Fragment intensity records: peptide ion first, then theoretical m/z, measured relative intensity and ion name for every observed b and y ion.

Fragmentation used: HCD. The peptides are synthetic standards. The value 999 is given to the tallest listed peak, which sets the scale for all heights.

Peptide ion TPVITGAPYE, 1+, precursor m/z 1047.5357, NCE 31
199.108	160	b2+
298.176	749	b3+
311.124	170	y2+
408.177	999	y3+
411.260	450	b4+
479.214	180	y4+
512.308	180	b5+
569.329	210	b6+
637.283	80	y6+
640.366	430	b7+
750.367	20	y7+

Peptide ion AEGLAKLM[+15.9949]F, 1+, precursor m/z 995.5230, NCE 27
258.108	160	b3+
371.193	150	b4+
426.206	70	y3+
442.230	340	b5+
554.301	370	y4+
570.325	170	b6+
625.338	190	y5+
683.409	999	b7+
795.443	170	y7+
830.444	390	b8+

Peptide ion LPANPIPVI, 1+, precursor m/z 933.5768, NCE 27
211.144	30	b2+
282.181	10	b3+
328.223	220	y3+
396.224	250	b4+
493.277	330	b5+
538.360	110	y5+
606.361	999	b6+
652.403	20	y6+
703.414	10	b7+
802.482	80	b8+
820.493	30	y8+

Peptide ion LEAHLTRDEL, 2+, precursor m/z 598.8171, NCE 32
132.102	30	y1+
243.134	430	b2+
442.235	599	y7++
451.230	150	b4+
468.749	130	b8++
477.754	500	y8++
532.273	100	y4+
533.270	280	b9++
542.275	360	y9++
564.314	90	b5+
633.320	699	y5+
746.404	999	y6+
883.463	370	y7+
954.500	559	y8+
1083.543	140	y9+

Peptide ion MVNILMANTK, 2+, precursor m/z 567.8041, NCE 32
147.113	100	y1+
231.116	509	b2+
248.160	100	y2+
345.159	719	b3+
362.203	220	y3+
433.241	360	y4+
458.243	120	b4+
564.281	569	y5+
571.327	20	b5+
677.365	999	y6+
790.449	270	y7+
904.492	949	y8+
1003.560	140	y9+

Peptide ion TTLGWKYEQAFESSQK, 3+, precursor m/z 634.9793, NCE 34
147.113	571	y1+
203.103	999	b2+
225.121	86	y4++
275.171	185	y2+
316.187	43	b3+
362.203	328	y3+
373.208	71	b4+
449.235	956	y4+
559.287	71	b5+
578.278	742	y5+
672.825	500	y11++
725.346	828	y6+
765.865	128	y12++
771.367	57	b13++
794.376	385	y13++
796.384	728	y7+
850.446	57	b7+
850.918	400	y14++
901.441	43	y15++
924.442	300	y8+
979.488	86	b8+
1053.485	442	y9+
1107.547	43	b9+
1178.584	43	b10+
1216.548	785	y10+
1344.643	157	y11+

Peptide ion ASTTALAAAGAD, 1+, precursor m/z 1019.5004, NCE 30
333.140	329	y4+
361.172	302	b4+
432.209	644	b5+
545.293	697	b6+
616.330	999	b7+
687.367	552	b8+
815.426	368	b10+

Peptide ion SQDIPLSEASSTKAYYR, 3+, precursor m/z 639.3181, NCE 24
216.098	180	b2+
331.125	260	b3+
444.209	90	b4+
631.804	40	y11++
688.346	30	y12++
736.873	999	y13++
793.415	90	y14++
850.928	350	y15++

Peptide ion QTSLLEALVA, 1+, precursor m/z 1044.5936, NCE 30
230.114	698	b2+
430.230	999	b4+
543.314	333	b5+
672.356	539	b6+
743.393	951	b7+
856.477	460	b8+

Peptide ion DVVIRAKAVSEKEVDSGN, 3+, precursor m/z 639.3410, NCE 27
133.061	999	y1+
190.082	320	y2+
215.103	500	b2+
277.114	190	y3+
314.171	140	b3+
391.748	20	b7++
392.141	100	y4+
427.266	210	b8++
476.801	210	b9++
482.715	20	y9++
491.210	20	y5+
520.317	20	b10++
583.356	30	b5+
584.838	50	b11++
620.252	30	y6+
631.815	20	y12++
648.885	130	b12++
654.393	40	b6+
713.407	230	b13++
745.384	50	y14++
748.347	60	y7+
762.941	350	b14++
782.488	180	b7+
801.926	190	y15++
820.454	539	b15++
851.460	599	y16++
853.525	80	b8+
863.970	380	b16++
877.390	70	y8+
892.481	869	b17++
952.594	70	b9+
964.422	270	y9+
1063.490	60	y10+
1134.527	60	y11+
1168.668	30	b11+

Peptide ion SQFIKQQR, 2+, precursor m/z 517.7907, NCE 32
175.119	170	y1+
216.098	859	b2+
280.169	60	y4++
303.178	110	y2+
336.711	40	y5++
363.166	390	b3+
410.245	390	y6++
431.236	330	y3+
474.275	80	y7++
476.250	40	b4+
559.331	759	y4+
672.415	579	y5+
732.404	30	b6+
819.484	999	y6+
860.462	20	b7+

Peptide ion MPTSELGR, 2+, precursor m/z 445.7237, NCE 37
175.119	130	y1+
229.101	20	b2+
232.140	80	y2+
330.148	40	b3+
345.224	270	y3+
380.203	120	y7++
474.267	130	y4+
561.299	639	y5+
662.347	999	y6+
759.400	609	y7+